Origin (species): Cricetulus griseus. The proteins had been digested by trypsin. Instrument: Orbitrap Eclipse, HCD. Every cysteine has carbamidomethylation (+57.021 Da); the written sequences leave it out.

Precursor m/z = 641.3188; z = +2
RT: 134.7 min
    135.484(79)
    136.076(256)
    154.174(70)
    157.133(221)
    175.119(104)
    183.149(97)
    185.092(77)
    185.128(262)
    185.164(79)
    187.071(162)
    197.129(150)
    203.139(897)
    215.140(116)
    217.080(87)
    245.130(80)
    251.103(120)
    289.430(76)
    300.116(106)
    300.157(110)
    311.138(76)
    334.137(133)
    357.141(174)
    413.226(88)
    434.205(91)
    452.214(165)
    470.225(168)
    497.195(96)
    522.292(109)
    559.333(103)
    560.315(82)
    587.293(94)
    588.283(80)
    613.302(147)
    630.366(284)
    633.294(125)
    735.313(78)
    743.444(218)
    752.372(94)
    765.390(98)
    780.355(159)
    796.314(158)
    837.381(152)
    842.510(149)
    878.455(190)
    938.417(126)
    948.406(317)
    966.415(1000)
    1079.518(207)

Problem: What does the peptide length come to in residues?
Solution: The peptide has 12 residues.

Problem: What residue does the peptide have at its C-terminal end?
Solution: That is leucine or isoleucine (L/I).

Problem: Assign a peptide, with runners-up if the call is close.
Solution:
- LGPSDYFGEIAL (prob. 99%)

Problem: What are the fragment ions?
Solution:
imm. Y 136.08
internal PS 185.09
y2-H2O 185.13
internal GE 187.07
y2 203.14
internal GEI 300.16
internal YF 311.14
internal GPSD 357.14
b5-H2O 452.21
b5 470.23
b6 633.29
b7 780.36
b8 837.38
b9-H2O 948.41
b9 966.42
b10 1079.52